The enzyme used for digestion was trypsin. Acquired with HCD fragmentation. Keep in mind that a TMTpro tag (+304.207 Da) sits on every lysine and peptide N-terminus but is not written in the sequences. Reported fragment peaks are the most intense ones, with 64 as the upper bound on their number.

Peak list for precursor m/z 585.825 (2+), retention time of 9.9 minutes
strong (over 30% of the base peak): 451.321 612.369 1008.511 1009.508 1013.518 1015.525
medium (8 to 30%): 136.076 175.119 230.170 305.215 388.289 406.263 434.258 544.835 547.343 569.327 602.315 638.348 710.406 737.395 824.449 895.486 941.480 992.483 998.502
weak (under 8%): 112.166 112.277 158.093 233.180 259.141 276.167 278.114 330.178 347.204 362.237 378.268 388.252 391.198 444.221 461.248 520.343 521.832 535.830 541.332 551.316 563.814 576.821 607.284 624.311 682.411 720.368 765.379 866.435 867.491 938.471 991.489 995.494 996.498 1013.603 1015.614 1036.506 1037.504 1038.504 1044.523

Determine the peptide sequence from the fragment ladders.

The 2+ precursor ion, m/z 585.825, has neutral mass 1169.635 Da.

y series | from C-terminus | start H2O + H+ (19.018):
y1 175.119: +156.101 = R
y2 276.167: +101.048 = T
y3 347.204: +71.037 = A
y4 461.248: +114.044 = N
y5 624.311: +163.063 = Y
y6 737.395: +113.084 = L/I
Spacing between the final y ion and MH+: 433.25 = E with the terminal +304.21

b ladder as read from the N-terminus, with a proton (1.007) as the base:
b1 434.258: +433.251 = E with the terminal +304.21
b2 547.343: +113.085 = L/I
b3 710.406: +163.063 = Y
b4 824.449: +114.043 = N
b5 895.486: +71.037 = A
Subtracting water and the last b ion from MH+: 257.15 = a gap that fits R + T (order open)

Peptide match ELYNATR; calc. mass 1169.637 Da. The ladders do not distinguish L from I.

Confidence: 99%
Fragment ions: a1 at 406.263 | y6 at 737.395 | y1 at 175.119 | b2 at 547.343 | b3 at 710.406 | b4 at 824.449 | whole tag at 305.215 | b1 at 434.258 | b5 at 895.486 | imm. Y at 136.076 | y2-NH3 at 259.141 | y1-NH3 at 158.093 | y4-NH3 at 444.221 | y5 at 624.311 | y3 at 347.204 | precursor-H2O^2 at 576.821 | y2 at 276.167 | y4 at 461.248 | y3-NH3 at 330.178 | a3 at 682.411 | y5-NH3 at 607.284 | internal-LYN at 391.198 | a5 at 867.491 | y6-NH3 at 720.368